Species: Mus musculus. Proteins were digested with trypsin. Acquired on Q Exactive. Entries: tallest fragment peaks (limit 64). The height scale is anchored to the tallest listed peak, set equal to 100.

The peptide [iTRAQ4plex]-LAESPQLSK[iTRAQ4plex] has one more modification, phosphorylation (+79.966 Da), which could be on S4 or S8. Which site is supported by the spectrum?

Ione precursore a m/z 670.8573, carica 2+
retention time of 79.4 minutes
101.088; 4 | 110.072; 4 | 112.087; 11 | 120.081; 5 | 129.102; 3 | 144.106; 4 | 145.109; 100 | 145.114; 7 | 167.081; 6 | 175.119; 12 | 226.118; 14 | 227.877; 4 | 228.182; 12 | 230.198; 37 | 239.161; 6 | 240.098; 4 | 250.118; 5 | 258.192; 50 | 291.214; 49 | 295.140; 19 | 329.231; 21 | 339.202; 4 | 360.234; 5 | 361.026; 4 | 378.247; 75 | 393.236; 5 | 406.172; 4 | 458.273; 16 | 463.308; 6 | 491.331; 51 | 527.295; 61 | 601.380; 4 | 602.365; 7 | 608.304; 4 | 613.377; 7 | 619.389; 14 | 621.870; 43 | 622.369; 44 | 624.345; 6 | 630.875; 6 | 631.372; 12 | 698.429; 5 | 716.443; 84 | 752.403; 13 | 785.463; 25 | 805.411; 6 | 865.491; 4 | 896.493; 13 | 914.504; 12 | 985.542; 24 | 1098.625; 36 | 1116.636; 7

The site of modification is S4; the peptide is [iTRAQ4plex]-LAES[Phospho]PQLSK[iTRAQ4plex]. There is a fit between y2 at 378.247, y3 at 491.331 and y5 at 716.443 and S4, and none between y2 at 378.247, y3 at 491.331 and y5 at 716.443 and S8.

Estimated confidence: 99%
Fragment matches:
m/z 145.109: intact tag
m/z 226.118: internal PQ
m/z 230.198: a1
m/z 258.192: b1
m/z 291.214: y1
m/z 329.231: b2
m/z 339.202: internal PQL
m/z 360.234: y2-18
m/z 378.247: y2
m/z 393.236: y6-98^2
m/z 458.273: b3
m/z 491.331: y3
m/z 527.295: b4-98
m/z 601.380: y4-18
m/z 602.365: y4-17
m/z 619.389: y4
m/z 621.870: precursor-98^2
m/z 622.369: precursor-98^2 iso1
m/z 624.345: b5-98
m/z 698.429: y5-18
m/z 716.443: y5
m/z 752.403: b6-98
m/z 785.463: y6-98
m/z 865.491: b7-98
m/z 914.504: y7-98
m/z 985.542: y8-98